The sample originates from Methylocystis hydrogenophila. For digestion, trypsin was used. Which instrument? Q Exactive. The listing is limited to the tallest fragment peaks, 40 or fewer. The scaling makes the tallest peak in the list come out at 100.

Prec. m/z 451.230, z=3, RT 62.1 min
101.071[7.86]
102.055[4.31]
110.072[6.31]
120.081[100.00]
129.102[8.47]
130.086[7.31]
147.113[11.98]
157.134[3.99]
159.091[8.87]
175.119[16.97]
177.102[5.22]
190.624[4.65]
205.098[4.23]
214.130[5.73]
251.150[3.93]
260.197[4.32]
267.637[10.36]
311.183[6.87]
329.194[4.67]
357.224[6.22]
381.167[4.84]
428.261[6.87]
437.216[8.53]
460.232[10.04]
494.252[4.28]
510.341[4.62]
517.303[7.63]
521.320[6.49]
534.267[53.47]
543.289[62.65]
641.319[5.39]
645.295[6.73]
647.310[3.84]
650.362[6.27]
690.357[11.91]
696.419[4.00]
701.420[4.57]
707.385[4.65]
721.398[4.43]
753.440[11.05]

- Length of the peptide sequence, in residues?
  11 amino acid residues.

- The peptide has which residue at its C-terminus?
  Arginine (R).

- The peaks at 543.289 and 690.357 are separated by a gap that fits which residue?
  The gap is 147.068, which matches phenylalanine (F), residue mass 147.068.

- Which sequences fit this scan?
  RSLADFQPFDR
Posterior probability: 99%
Alternatives: nothing close

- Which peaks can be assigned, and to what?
  120.08	immonium F
543.29	b5
534.27	y4
175.12	y1
690.36	b6
267.64	y4++
437.22	y3
101.07	immonium Q
428.26	b4
645.30	y5-NH3
357.22	b3

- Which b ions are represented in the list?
  b3, b4, b5 and b6.

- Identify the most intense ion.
  Peak m/z 120.081 -> immonium F: the immonium ion of phenylalanine.